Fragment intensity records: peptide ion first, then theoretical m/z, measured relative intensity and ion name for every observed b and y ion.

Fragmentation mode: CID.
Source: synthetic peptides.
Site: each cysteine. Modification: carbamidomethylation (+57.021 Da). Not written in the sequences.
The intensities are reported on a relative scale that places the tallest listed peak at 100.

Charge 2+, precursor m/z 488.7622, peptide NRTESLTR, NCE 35
476.283;100% y4
706.373;51% y6
802.405;43% b7
175.119;37% y1
501.242;32% b4
605.325;21% y5
701.358;20% b6
588.274;16% b5
401.706;15% b7++
271.151;13% b2
276.167;13% y2
431.741;13% y7++
251.124;7% b4++
389.251;7% y3
353.690;5% y6++
372.199;5% b3
862.474;5% y7
303.166;4% y5++

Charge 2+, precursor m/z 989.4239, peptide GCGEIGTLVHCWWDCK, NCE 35
1091.419;100% y7
1671.704;60% b14
1190.487;50% y8
1461.640;48% y11
788.361;44% b8
954.360;42% y6
880.898;39% y14++
1024.488;29% b10
307.143;28% y2
794.329;27% y5
1303.571;25% y9
1370.598;23% b12
1556.677;22% b13
608.250;20% y4
1184.519;19% b11
852.387;13% y13++
422.170;12% y3
731.324;11% y11++
1404.619;11% y10
887.429;9% b9
916.371;9% b15++
1574.724;9% y12
404.123;6% b4
778.842;6% b13++
517.208;4% b5
960.913;3% y15++
592.763;2% b11++
595.747;2% y8++
652.289;2% y9++
675.277;2% b7
685.803;2% b12++
702.813;2% y10++
836.356;2% b14++
1760.788;2% y14
1831.735;2% b15
574.229;1% b6

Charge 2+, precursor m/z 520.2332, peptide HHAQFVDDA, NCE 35
475.709;100% b8++
720.358;36% b6
418.196;18% b7++
474.221;17% b4
835.385;16% b7
621.289;14% b5
360.682;12% b6++
320.109;9% y3
566.246;8% y5
419.177;6% y4
205.082;5% y2
275.125;4% b2
311.148;3% b5++
765.341;3% y7
346.162;2% b3
694.304;2% y6